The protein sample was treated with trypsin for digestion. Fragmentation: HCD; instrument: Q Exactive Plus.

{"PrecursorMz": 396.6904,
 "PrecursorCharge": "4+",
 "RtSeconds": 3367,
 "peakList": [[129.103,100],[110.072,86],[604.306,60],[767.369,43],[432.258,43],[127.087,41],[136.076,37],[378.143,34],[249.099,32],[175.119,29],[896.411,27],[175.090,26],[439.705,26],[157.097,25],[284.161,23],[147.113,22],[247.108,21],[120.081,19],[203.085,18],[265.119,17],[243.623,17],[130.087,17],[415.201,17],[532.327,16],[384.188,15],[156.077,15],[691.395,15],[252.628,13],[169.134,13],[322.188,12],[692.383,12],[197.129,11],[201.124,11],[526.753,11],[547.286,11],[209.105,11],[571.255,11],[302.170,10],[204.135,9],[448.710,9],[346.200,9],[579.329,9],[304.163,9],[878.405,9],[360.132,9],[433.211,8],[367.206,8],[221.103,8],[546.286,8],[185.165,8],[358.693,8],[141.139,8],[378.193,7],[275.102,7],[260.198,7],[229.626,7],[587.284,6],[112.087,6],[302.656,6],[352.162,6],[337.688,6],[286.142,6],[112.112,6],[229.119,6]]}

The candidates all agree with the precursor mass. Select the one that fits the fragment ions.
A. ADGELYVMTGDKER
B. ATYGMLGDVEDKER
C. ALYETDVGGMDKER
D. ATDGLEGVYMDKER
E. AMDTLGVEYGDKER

Answer: E
Ion matches (b and y): 6 for A, 4 for B, 4 for C, 4 for D and 12 for E.

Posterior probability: 0.99
Peak annotations:
mz,ion
112.087,imm R-17
136.076,imm Y
175.090,a2
175.119,y1
203.085,b2
286.142,int(GVE)
302.656,y5^2+
304.163,y2
384.188,y6^2+
432.258,y3
439.705,y7-18^2+
448.710,y7^2+
526.753,y9^2+
547.286,y4
571.255,b6-18
587.284,y5-17
604.306,y5
767.369,y6
878.405,y7-18
896.411,y7